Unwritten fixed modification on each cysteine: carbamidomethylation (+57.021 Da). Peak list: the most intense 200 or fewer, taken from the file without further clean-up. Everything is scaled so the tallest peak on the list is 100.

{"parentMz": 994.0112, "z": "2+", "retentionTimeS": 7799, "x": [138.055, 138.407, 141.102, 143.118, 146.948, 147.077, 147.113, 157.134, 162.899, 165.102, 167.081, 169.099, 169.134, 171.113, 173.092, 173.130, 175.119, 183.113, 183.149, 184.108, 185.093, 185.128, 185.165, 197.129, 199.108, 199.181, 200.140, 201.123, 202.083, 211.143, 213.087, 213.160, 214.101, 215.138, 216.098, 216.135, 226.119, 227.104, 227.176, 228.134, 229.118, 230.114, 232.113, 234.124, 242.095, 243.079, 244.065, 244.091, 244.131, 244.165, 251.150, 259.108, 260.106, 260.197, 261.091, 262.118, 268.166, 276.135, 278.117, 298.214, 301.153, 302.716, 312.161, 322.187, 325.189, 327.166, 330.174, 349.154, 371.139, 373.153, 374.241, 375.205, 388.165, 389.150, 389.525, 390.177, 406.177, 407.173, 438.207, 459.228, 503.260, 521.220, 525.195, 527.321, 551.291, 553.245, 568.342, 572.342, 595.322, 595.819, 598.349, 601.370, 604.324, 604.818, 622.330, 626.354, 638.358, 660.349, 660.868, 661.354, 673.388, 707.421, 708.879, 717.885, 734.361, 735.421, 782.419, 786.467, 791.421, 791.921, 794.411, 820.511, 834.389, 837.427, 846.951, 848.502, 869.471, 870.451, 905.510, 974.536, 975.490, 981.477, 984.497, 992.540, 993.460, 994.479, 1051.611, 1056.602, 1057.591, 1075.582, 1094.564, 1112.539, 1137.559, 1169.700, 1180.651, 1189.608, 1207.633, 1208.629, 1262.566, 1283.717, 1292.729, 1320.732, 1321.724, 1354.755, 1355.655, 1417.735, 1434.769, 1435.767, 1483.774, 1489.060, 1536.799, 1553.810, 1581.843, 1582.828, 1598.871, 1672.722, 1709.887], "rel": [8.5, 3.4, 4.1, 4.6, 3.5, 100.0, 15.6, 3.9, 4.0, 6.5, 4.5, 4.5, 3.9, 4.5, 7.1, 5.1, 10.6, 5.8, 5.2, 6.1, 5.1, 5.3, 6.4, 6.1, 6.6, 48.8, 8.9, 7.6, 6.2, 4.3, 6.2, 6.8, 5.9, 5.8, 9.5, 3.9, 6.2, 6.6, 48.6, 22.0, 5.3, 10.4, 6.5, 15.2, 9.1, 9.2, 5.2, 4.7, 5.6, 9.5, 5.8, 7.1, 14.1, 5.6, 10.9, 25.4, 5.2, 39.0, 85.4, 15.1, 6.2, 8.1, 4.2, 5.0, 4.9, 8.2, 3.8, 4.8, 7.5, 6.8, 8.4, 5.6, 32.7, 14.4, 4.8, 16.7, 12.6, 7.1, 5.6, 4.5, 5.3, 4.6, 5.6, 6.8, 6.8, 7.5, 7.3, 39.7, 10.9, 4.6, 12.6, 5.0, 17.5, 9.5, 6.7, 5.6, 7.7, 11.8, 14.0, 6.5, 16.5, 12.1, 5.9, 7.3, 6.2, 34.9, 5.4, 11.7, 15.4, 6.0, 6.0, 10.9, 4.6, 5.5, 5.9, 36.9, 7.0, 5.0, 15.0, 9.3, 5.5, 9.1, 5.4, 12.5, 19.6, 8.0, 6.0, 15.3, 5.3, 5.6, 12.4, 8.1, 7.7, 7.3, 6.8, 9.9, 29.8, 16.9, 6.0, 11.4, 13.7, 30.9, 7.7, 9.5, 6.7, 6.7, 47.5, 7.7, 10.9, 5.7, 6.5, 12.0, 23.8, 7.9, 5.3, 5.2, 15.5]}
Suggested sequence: LLATQAHLGSTNLNFQMQ
Estimated confidence: 0.99
Modified residues: none
Mass error: +4.3 ppm
Intensity explained: 58%
Cleavages seen: 13 of 17
Species: Caenorhabditis elegans
Peptide ends: one end was not made by the enzyme
Order not shown by the fragments: T4-Q5, S10-N12
Assigned peaks: internal LG-CO = 143.118 | y1 = 147.077 | internal LA-CO = 157.134 | internal LG = 171.113 | internal AT = 173.092 | internal LA = 185.128 | a2 = 199.181 | internal NL-CO = 200.140 | internal TN = 216.098 | b2 = 227.176 | internal NL = 228.134 | internal TQ = 230.114 | internal NF-CO = 234.124 | internal HL = 251.150 | y2-H2O = 260.106 | y2-NH3 = 261.091 | internal NF = 262.118 | internal FQ = 276.135 | y2 = 278.117 | b3 = 298.214 | internal ATQ = 301.153 | internal AHL = 322.187 | internal LNF = 375.205 | y3-H2O = 388.165 | y3-NH3 = 389.150 | internal NFQ = 390.177 | y3 = 406.177 | internal FQM = 407.173 | internal TQAH = 438.207 | internal LNFQ = 503.260 | internal NFQM = 521.220 | b5 = 527.321 | y4 = 553.245 | b12-H2O++ = 595.322 | b12-H2O++ isotope = 595.819 | b6 = 598.349 | b12++ = 604.324 | b13++ = 660.868 | a7 = 707.421 | b14-H2O++ = 708.879 | b14++ = 717.885 | b7 = 735.421 | b15-H2O++ = 782.419 | b15++ = 791.421 | b15++ isotope = 791.921 | b16-NH3++ = 846.951 | b8 = 848.502 | b9 = 905.510 | b10-H2O = 974.536 | b11-H2O = 1075.582 | b12 = 1207.633 | b12 isotope = 1208.629 | a13 = 1292.729 | b13 = 1320.732 | b14-NH3 = 1417.735 | b14 = 1434.769 | b14 isotope = 1435.767 | b15 = 1581.843 | b16 = 1709.887

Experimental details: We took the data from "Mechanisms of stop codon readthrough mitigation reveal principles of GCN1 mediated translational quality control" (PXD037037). Organisms in this study: Caenorhabditis elegans and Homo sapiens. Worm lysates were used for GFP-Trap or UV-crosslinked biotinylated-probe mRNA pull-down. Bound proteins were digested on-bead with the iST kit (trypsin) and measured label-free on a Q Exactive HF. Protein cleavage by trypsin. Acquisition: HCD on Q Exactive HF.